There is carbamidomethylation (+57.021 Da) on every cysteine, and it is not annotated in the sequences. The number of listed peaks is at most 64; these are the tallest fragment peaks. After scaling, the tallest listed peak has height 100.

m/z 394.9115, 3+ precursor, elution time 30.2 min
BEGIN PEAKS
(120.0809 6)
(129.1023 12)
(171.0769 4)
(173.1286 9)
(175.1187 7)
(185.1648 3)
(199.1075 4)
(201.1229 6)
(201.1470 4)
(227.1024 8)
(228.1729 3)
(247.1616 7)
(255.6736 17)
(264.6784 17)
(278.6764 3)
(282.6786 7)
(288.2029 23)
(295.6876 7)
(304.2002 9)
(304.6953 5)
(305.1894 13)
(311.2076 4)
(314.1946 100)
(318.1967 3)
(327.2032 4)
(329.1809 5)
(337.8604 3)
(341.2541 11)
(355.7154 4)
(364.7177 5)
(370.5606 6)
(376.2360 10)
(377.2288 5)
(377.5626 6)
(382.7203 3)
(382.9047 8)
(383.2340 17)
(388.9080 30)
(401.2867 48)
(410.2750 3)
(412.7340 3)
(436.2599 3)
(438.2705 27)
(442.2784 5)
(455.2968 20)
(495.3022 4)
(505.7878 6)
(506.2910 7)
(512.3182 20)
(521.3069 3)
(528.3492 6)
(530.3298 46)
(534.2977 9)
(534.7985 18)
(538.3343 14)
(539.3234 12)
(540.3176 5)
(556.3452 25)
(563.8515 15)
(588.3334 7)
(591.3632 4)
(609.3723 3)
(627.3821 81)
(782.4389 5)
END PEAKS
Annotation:
m/z 175.12: y1 +R
m/z 288.20: y2 +L
m/z 401.29: y3 +I
m/z 201.15: y3²⁺
m/z 530.33: y4 +E
m/z 627.38: y5 +P
m/z 314.19: y5²⁺
m/z 364.72: y6²⁺ +T
m/z 228.17: b2 +KV
m/z 341.25: b3 +I
m/z 455.30: b4 +N
m/z 556.35: b5 +T
m/z 278.68: b5²⁺
m/z 327.20: b6²⁺ +P
m/z 782.44: b7 +E
m/z 512.32: y4-H2O
m/z 609.37: y5-H2O
m/z 305.19: y5-H2O²⁺
m/z 355.72: y6-H2O²⁺
m/z 412.73: y7-H2O²⁺
m/z 438.27: b4-NH3
m/z 538.33: b5-H2O
m/z 539.32: b5-NH3
m/z 318.20: b6-H2O²⁺
m/z 382.72: b7-H2O²⁺
m/z 528.35: a5
m/z 388.91: p-H2O³⁺
m/z 199.11: internal TP
m/z 227.10: internal PE
m/z 329.18: internal INT
Ranking:
#1 KVINTPEILR (confidence 99%)
Error: -0.5 ppm | Backbone bonds with an ion: 8 of 9 | Precursor neutral mass: 1181.713 Da | Order not shown by the fragments: K1-V2

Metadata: For these spectra the fragmentation method was HCD. The peptides are synthetic standards.